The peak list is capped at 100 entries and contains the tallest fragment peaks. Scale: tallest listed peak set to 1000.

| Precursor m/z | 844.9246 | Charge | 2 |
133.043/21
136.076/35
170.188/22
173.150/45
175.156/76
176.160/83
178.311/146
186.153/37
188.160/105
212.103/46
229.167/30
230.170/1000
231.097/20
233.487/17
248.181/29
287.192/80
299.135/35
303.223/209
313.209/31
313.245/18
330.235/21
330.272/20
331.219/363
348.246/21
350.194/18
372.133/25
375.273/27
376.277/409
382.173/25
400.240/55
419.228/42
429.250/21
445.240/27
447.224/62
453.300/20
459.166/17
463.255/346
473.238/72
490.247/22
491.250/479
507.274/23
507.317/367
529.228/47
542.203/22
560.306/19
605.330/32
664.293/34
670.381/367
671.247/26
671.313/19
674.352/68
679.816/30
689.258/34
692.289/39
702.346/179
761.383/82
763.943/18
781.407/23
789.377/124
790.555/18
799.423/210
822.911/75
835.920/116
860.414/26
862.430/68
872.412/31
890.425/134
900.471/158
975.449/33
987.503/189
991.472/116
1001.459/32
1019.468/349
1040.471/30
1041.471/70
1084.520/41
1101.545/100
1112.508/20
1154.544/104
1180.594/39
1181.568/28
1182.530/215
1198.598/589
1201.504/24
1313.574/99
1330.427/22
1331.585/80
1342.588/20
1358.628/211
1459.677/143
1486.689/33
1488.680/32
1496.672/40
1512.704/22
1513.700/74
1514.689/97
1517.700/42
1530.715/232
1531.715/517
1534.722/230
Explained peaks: 133.043 imm. C(cam); 136.076 imm. Y; 212.103 int(PN); 230.170 whole tag; 231.097 int(TE); 299.135 int(PNS); 303.223 a1+; 331.219 b1+; 372.133 int(C[Carbamidomethyl]PN); 376.277 y1+; 459.166 int(C[Carbamidomethyl]PNS); 463.255 a2+; 473.238 b2-H2O+; 491.250 b2+; 507.317 y2+; 529.228 int(PNSTE); 560.306 a3+; 670.381 y3+; 674.352 a4+; 679.816 y9++; 692.289 int(PNSTEY); 702.346 b4+; 761.383 a5+; 781.407 y4-H2O+; 789.377 b5+; 799.423 y4+; 835.920 p-H2O++; 862.430 a6+; 872.412 b6-H2O+; 890.425 b6+; 900.471 y5+; 987.503 y6+; 991.472 a7+; 1001.459 b7-H2O+; 1019.468 b7+; 1084.520 y7-NH3+; 1101.545 y7+; 1154.544 a8+; 1180.594 y8-H2O+; 1181.568 y8-NH3+; 1182.530 b8+; 1198.598 y8+; 1313.574 b9+; 1358.628 y9+
Top hit: [TMT6plex]-TC[Carbamidomethyl]PNSTEYMK[TMT6plex]
Confidence in the match: 99%
PTMs: a TMT 6/10/11-plex tag on the N-terminus, carbamidomethylation on C2 and a TMT 6/10/11-plex tag on K10
Chemical formula: C66[13C]8H119N15[15N]2O23S2
Calculated monoisotopic mass: 1687.8315 Da
Mass error: +1.8 ppm
Backbone bonds with an ion: 9 of 9
Order not shown by the fragments: none

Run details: The specimen is from Arabidopsis thaliana. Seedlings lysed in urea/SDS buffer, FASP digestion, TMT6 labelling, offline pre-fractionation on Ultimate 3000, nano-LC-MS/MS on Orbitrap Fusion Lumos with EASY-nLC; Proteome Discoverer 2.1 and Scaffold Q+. Conditions of this sample: strain: Col-4; material: seedlings; genotype: wild type; medium: half-strength Murashige and Skoog, 1% sucrose, agar; fraction: 5. Protease for the digest: trypsin. Measured on Orbitrap Fusion Lumos (HCD).